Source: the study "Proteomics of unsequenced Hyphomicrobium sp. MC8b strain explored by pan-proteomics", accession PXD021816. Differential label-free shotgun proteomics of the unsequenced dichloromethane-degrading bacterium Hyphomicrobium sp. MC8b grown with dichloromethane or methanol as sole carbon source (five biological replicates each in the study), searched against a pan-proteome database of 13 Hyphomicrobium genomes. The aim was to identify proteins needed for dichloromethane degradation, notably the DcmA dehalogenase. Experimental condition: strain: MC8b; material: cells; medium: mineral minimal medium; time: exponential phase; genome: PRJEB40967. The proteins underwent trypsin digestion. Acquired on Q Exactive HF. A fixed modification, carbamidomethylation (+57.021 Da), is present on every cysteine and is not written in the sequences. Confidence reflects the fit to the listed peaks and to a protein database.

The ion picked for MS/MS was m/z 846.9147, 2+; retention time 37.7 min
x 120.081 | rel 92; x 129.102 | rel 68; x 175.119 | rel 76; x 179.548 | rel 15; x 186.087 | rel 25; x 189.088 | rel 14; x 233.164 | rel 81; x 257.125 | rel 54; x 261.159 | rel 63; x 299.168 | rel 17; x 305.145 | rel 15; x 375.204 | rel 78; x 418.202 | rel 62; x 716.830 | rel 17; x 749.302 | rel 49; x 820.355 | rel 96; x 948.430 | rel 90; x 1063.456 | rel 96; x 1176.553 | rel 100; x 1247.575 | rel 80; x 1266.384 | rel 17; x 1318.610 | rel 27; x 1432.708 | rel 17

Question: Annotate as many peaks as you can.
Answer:
175.119 y1 +R
418.202 y3 +NE
749.302 y6 +SED
820.355 y7 +A
948.430 y8 +K
1063.456 y9 +D
1176.553 y10 +L
1247.575 y11 +A
1318.610 y12 +A
716.830 y13²⁺ +N
261.159 b2 +FL
375.204 b3 +N
233.164 a2
186.087 internal NA
257.125 internal NAA
299.168 internal LNA
120.081 imm(F)

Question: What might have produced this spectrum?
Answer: FLNAALDKASEDNER (secure)

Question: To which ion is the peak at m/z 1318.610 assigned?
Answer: It is y12 at m/z 1318.610: the last 12 residues (AALDKASEDNER), charge 1+.

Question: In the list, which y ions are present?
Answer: y1, y3, y6, y7, y8, y9, y10, y11, y12 and y13.

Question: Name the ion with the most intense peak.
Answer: The ion observed at m/z 1176.553 is y10. It represents the last 10 residues (LDKASEDNER), charge 1+.